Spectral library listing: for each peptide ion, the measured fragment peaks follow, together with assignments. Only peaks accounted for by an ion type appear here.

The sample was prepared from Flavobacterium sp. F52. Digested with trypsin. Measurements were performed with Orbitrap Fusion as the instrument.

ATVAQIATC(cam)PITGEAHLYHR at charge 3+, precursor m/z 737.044
254.152;10 "b3-H2O"
343.197;12 "b4"
412.255;7 "int VAQI"
453.241;6 "b5-H2O"
471.255;25 "b5"
566.334;9 "b6-H2O"
584.338;23 "b6"
647.338;38 "y11++"
655.374;6 "b7"
679.676;5 "y18+++"
727.353;27 "y12++"
731.369;6 "precursor-NH3+++"
777.874;36 "y13++"
796.414;6 "y6"
804.382;7 "y14-H2O++"
813.393;87 "y14++"
813.896;100 "y14++ isotope"
869.935;45 "y15++"
870.436;60 "y15++ isotope"
925.451;17 "y7"
933.965;34 "y16++"
969.483;33 "y17++"
982.480;9 "y8"
1083.535;9 "y9"
1293.672;7 "y11"
Chance of being right: 99%

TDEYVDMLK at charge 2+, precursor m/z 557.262
217.084;13 "b2"
260.197;7 "y2"
346.124;31 "b3"
378.164;9 "int YVD"
391.236;23 "y3"
506.262;55 "y4"
507.208;11 "int DEYV"
509.204;16 "int YVDM"
548.258;16 "precursor-H2O++"
605.330;68 "y5"
768.394;100 "y6"
879.426;20 "y7-H2O"
897.435;90 "y7"
1012.461;39 "y8"
Chance of being right: 90%

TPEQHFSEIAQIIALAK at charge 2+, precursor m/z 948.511
331.233;43 "y3"
402.267;29 "y4"
456.211;60 "b4"
570.766;20 "b10++"
593.270;22 "b5"
628.437;26 "y6"
634.801;79 "b11++"
691.339;67 "b12++"
720.910;18 "y13++"
739.372;17 "b13-NH3++"
740.326;23 "b6"
747.876;56 "b13++"
774.393;16 "b14-H2O++"
783.401;80 "b14++"
784.948;36 "y14++"
827.372;19 "b7"
827.534;29 "y8"
839.943;31 "b15++"
840.437;37 "b15++ isotope"
849.457;63 "y15++"
897.987;26 "y16++"
939.507;28 "precursor-H2O++"
940.009;100 "precursor-NH3++"
1069.489;17 "b9"
Chance of being right: 99%

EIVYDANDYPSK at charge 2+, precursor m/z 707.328
243.134;15 "b2"
331.201;23 "y3"
342.204;23 "b3"
494.261;29 "y4"
586.262;19 "y10++"
698.824;48 "precursor-NH3++"
723.333;18 "y6"
794.365;43 "y7"
909.395;78 "y8"
1072.457;100 "y9"
1171.523;27 "y10"
Chance of being right: 99%

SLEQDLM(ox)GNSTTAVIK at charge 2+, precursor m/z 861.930
260.197;16 "y2"
430.305;25 "y4"
458.220;25 "b4"
531.351;18 "y5"
555.240;18 "b5-H2O"
573.250;61 "b5"
686.331;32 "b6"
697.351;47 "y13++"
719.428;19 "y7"
815.363;18 "b7-H2O"
829.934;49 "precursor-CH4SO++"
833.367;32 "b7"
833.471;27 "y8"
852.919;21 "precursor-H2O++"
853.416;45 "precursor-NH3++"
890.491;100 "y9"
1037.522;35 "y10"
Chance of being right: 99%